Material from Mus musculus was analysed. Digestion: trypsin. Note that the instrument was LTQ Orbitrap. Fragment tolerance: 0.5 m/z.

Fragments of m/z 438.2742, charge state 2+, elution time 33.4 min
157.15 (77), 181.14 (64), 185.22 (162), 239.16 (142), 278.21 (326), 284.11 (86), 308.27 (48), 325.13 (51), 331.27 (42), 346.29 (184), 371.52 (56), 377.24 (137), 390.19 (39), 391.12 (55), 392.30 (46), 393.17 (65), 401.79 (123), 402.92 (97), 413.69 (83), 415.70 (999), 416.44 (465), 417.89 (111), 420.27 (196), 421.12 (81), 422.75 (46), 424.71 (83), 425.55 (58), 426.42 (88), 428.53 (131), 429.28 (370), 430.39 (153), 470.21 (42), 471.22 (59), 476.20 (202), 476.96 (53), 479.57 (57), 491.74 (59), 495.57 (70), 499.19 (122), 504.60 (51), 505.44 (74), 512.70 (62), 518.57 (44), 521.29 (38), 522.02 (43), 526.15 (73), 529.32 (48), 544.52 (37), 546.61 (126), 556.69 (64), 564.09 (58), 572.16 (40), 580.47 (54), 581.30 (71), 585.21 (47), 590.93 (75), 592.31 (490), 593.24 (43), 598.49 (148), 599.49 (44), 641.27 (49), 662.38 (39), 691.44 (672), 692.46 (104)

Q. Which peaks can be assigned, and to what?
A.
| m/z | ion |
|---|---|
| 181.14 | y1 +R[Label:13C(6)] |
| 278.21 | y2 +P |
| 377.24 | y3 +V |
| 505.44 | y4 +Q |
| 592.31 | y5 +S |
| 691.44 | y6 +V |
| 346.29 | y6++ |
| 185.22 | b2 +LA |
| 284.11 | b3 +V |
| 499.19 | b5 +SQ |
| 598.49 | b6 +V |
| 581.30 | b6-NH3 |
| 157.15 | a2 |
| 429.28 | p-H2O++ |
| 593.24 | y5 isotope |
| 599.49 | b6 isotope |
| 692.46 | y6 isotope |

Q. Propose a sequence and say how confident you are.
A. LAVSQVPR[Label:13C(6)]
Assignment confidence: 0.99
Could also be: none close

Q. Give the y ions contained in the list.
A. y1, y2, y3, y4, y5 and y6.

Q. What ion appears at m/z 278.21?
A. The signal at m/z 278.21 corresponds to y2, namely the last 2 residues (PR), charge 1+.

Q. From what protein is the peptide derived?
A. Transketolase (Tkt, P40142), residues 587 to 594.